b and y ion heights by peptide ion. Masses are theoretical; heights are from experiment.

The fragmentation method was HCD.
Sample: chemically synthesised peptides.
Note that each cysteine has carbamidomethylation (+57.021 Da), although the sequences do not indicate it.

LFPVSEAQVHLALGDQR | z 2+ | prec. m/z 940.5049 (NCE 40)
mz[175.1190]=13 y1
mz[261.1598]=14 b2
mz[303.1775]=100 y2
mz[358.2125]=3 b3
mz[418.2045]=3 y3
mz[455.2487]=3 y8²⁺
mz[475.2259]=8 y4
mz[588.3100]=10 y5
mz[604.3307]=1 y11²⁺
mz[659.3471]=22 y6
mz[712.3680]=2 y13²⁺
mz[772.4312]=17 y7
mz[909.4901]=32 y8
mz[1008.5585]=14 y9
mz[1136.6171]=10 y10
mz[1207.6542]=10 y11
mz[1336.6968]=4 y12
mz[1423.7288]=12 y13
mz[1522.7972]=3 y14
mz[1619.8500]=5 y15

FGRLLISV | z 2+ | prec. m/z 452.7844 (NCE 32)
mz[118.0863]=45 y1
mz[205.1183]=97 y2
mz[294.1868]=5 b5²⁺
mz[318.2024]=1 y3
mz[361.1983]=12 b3
mz[394.2449]=4 b7²⁺
mz[474.2823]=14 b4
mz[587.3664]=100 b5
mz[700.4504]=90 b6
mz[757.4930]=9 y7
mz[787.4825]=33 b7

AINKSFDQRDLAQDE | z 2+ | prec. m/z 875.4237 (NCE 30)
mz[148.0604]=4 y1
mz[185.1284]=35 b2
mz[263.0874]=14 y2
mz[299.1714]=33 b3
mz[391.1460]=22 y3
mz[427.2664]=16 b4
mz[462.1831]=9 y4
mz[514.2984]=16 b5
mz[575.2672]=6 y5
mz[588.2938]=17 b10²⁺
mz[644.8359]=7 b11²⁺
mz[680.3544]=13 b12²⁺
mz[726.3417]=35 y12²⁺
mz[744.3837]=36 b13²⁺
mz[776.3937]=41 b7
mz[783.3632]=57 y13²⁺
mz[801.8972]=66 b14²⁺
mz[839.9052]=11 y14²⁺
mz[846.3952]=15 y7
mz[974.4537]=86 y8
mz[1089.4807]=33 y9
mz[1175.5803]=16 b10
mz[1236.5491]=46 y10
mz[1288.6644]=9 b11
mz[1323.5812]=100 y11
mz[1359.7015]=27 b12
mz[1451.6761]=15 y12
mz[1565.7190]=14 y13

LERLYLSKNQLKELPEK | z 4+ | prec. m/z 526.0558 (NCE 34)
mz[147.1128]=100 y1
mz[187.1077]=14 y3²⁺
mz[243.1339]=9 b2
mz[276.1554]=13 y2
mz[338.1949]=8 b5²⁺
mz[373.2082]=49 y3
mz[399.2350]=11 b3
mz[438.5856]=5 y11³⁺
mz[476.2803]=8 y12³⁺
mz[486.2922]=21 y4
mz[512.3191]=13 b4
mz[539.3104]=6 b13³⁺
mz[549.8113]=18 y9²⁺
mz[559.3218]=9 b9²⁺
mz[609.3560]=14 b15³⁺
mz[613.8588]=17 y10²⁺
mz[615.3348]=27 y5
mz[620.3632]=19 y15³⁺
mz[623.3511]=14 b10²⁺
mz[657.3748]=46 y11²⁺
mz[663.3774]=30 y16³⁺
mz[675.3824]=57 b5
mz[713.9169]=16 y12²⁺
mz[743.4298]=19 y6
mz[788.4665]=18 b6
mz[808.4620]=12 b13²⁺
mz[856.5139]=6 y7
mz[865.0040]=13 b14²⁺
mz[875.4985]=10 b7

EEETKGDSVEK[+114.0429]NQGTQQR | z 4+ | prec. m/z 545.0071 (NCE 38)
mz[175.1190]=19 y1
mz[216.1217]=1 y3²⁺
mz[259.0925]=5 b2
mz[266.6455]=1 y4²⁺
mz[303.1775]=25 y2
mz[416.2070]=2 y7²⁺
mz[431.2361]=40 y3
mz[532.2838]=38 y4
mz[537.2759]=7 y8²⁺
mz[589.3052]=100 y5
mz[601.7972]=3 y9²⁺
mz[617.2777]=2 b5
mz[668.3031]=2 b17³⁺
mz[674.2991]=1 b6
mz[683.3262]=4 y17³⁺
mz[717.3638]=32 y6
mz[789.3261]=1 b7
mz[831.4067]=36 y7
mz[876.3582]=2 b8
mz[1073.5447]=3 y8
mz[1104.4691]=2 b10
mz[1202.5873]=2 y9

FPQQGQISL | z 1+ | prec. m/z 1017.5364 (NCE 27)
mz[245.1284]=4 b2
mz[332.2180]=2 y3
mz[373.1870]=7 b3
mz[460.2766]=3 y4
mz[501.2456]=34 b4
mz[558.2671]=14 b5
mz[645.3566]=14 y6
mz[686.3256]=59 b6
mz[773.4152]=14 y7
mz[799.4097]=100 b7
mz[870.4680]=26 y8
mz[886.4418]=27 b8